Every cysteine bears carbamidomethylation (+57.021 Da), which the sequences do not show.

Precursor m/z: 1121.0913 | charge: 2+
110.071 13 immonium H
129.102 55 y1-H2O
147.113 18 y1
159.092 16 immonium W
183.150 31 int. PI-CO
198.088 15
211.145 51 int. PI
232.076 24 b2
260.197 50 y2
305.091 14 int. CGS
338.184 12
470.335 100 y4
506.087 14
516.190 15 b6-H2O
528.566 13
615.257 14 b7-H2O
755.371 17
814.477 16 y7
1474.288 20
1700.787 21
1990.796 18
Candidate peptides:
* ACGSTGVVVSAHTSLGTWPILK (confidence 0.60)

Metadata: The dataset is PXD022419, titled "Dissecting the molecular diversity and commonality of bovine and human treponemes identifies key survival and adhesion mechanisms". Conditions of this sample: material: cell pellet. Digest: trypsin. Instrument = Q Exactive.